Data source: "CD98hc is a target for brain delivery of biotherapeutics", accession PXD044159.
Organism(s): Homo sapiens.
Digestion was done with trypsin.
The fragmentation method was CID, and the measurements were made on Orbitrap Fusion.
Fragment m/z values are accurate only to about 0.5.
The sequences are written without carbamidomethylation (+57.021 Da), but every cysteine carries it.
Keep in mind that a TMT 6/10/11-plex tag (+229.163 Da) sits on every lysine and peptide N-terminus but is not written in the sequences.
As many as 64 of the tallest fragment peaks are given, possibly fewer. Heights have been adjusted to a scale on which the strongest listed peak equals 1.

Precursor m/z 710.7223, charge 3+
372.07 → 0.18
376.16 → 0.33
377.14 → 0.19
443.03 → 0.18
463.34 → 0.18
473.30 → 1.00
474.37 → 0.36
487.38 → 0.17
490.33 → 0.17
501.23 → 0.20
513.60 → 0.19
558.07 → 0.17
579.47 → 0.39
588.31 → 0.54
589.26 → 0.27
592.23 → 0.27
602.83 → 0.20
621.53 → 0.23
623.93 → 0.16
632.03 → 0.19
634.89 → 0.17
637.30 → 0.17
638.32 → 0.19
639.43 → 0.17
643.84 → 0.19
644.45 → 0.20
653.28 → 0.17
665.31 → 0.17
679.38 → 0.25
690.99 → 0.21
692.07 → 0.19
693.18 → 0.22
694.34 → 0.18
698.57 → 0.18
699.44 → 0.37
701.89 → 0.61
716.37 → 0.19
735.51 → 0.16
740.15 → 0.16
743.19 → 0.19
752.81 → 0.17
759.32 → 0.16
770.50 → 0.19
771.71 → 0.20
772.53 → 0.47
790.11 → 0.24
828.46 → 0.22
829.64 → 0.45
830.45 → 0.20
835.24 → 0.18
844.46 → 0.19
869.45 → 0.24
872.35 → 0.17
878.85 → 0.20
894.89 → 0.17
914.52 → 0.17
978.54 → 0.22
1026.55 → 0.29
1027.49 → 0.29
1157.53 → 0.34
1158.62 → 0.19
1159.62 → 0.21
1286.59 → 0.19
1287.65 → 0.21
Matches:
1. LLEQEALMEQQDPK - 99%
Molecular formula: C87[13C]8H158N20[15N]2O30S
Error: +0.3 ppm
Bond coverage: 8 of 13
Taxon: Homo sapiens
Measured neutral mass: 2129.145 Da
Residues the ladder does not order: L2-L7
Peak identities: 376.16 [y1 +K] | 473.30 [y2 +P] | 588.31 [y3 +D] | 716.37 [y4 +Q] | 844.46 [y5 +Q] | 487.38 [y6²⁺ +E] | 894.89 [y13²⁺] | 1026.55 [b7] | 1157.53 [b8 +M] | 579.47 [b8²⁺] | 1286.59 [b9 +E] | 643.84 [b9²⁺] | 829.64 [b12²⁺ +QQD] | 634.89 [b9-H2O²⁺] | 474.37 [y2 isotope] | 589.26 [y3 isotope] | 1158.62 [b8 isotope]